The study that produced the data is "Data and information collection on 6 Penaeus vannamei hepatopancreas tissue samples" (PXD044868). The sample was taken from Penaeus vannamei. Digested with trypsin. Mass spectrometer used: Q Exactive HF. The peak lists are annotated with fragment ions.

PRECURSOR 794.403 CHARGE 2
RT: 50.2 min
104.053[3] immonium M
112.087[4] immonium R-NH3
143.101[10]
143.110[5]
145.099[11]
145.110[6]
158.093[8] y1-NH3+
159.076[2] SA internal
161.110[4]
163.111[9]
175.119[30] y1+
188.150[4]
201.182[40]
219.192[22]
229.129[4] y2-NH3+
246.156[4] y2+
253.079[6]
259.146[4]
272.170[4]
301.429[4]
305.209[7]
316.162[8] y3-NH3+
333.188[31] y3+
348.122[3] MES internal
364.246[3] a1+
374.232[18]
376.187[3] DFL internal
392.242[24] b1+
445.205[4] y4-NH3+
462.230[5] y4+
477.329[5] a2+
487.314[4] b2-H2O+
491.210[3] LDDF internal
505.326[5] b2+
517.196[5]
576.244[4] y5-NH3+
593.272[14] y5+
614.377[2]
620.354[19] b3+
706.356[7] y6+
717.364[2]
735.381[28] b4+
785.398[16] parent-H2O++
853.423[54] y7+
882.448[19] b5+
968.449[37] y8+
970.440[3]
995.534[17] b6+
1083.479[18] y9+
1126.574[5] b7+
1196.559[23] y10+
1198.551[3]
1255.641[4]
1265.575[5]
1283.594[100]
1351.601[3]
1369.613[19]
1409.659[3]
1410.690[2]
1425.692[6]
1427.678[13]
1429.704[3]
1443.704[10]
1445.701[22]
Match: (itraq8)-SLDDFLMESAR
Chance of being right: 0.99
Mods: an iTRAQ 8-plex tag on the N-terminus
Chemical formula: C61[13C]7H110N17[15N]O23S
Monoisotopic mass: 1586.7917 Da
Share of listed intensity explained: 53%
Protein's organism: Penaeus vannamei